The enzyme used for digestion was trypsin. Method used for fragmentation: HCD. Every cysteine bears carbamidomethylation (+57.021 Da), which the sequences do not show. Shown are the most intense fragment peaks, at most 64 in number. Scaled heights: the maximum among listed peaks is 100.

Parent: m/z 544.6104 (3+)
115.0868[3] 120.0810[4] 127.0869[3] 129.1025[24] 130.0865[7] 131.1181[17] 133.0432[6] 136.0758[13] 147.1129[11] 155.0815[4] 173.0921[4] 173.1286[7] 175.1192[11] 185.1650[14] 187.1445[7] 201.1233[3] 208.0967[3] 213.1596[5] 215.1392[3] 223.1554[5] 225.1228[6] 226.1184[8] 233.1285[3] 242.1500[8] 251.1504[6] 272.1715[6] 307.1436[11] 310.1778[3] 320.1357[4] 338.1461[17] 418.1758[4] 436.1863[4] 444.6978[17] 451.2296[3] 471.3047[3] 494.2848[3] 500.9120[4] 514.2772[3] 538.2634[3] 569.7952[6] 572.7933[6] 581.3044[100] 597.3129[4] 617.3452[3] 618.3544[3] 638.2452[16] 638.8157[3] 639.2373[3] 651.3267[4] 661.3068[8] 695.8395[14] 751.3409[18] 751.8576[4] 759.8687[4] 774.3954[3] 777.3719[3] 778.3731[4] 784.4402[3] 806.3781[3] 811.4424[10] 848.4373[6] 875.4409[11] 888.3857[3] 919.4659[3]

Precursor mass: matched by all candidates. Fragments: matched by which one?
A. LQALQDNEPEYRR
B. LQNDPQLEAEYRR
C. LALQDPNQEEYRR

B fits best. The b and y ions that match come to 5 for A, 7 for B and 3 for C.

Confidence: confident, 99%
Ion assignments:
m/z 175.1192: y1
m/z 494.2848: y3
m/z 581.3044: y9 2+
m/z 638.8157: y10 2+
m/z 695.8395: y11 2+
m/z 759.8687: y12 2+
m/z 242.1500: b2
m/z 806.3781: y6-NH3
m/z 919.4659: y7-NH3
m/z 572.7933: y9-NH3 2+
m/z 225.1228: b2-NH3
m/z 136.0758: imm(Y)